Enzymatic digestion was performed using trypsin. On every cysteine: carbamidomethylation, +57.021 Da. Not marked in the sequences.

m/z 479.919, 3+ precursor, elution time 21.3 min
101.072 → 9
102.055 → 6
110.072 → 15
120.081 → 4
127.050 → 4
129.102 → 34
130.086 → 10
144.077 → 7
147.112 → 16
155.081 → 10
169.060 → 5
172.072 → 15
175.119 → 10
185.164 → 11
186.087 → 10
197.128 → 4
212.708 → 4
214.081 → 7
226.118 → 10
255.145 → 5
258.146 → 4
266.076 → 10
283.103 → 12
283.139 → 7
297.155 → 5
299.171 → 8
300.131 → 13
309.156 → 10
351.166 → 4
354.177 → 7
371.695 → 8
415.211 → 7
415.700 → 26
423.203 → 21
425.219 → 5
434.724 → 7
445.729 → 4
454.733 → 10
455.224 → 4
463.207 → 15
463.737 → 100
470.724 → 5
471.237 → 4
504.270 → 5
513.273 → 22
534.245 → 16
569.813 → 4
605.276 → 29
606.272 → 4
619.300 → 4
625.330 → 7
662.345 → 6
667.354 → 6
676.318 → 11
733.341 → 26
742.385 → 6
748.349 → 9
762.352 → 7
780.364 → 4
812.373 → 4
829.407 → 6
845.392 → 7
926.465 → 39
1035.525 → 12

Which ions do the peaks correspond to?
y1 +K 147.112
y6 742.385
y6^2 371.695
y7 +S 829.407
y7^2 415.211
y8 +P 926.465
y8^2 463.737
y9^2 +V 513.273
y10^2 +L 569.813
y12^2 +GQ 662.345
b2 +NG 172.072
b3 +Q 300.131
y1-H2O 129.102
y1-NH3 130.086
y2-H2O 258.146
y8-H2O^2 454.733
y8-NH3^2 455.224
y9-H2O^2 504.270
y11-NH3^2 625.330
b3-NH3 283.103
a2 144.077
GQ internal 186.087
VP internal 197.128
GQL internal 299.171
Q immonium 101.072
E immonium 102.055
H immonium 110.072

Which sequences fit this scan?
{"NGQLVPSHSNKEK": "99%"}

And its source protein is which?
Class II histocompatibility antigen, M beta 1 chain (H2-DMb1, P35737), residues 152 to 164 (other genes whose proteins hold it: 1).

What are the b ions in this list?
b2 and b3.

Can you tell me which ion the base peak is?
m/z 463.737 corresponds to y8^2, i.e. the last 8 residues (PSHSNKEK), charge 2+.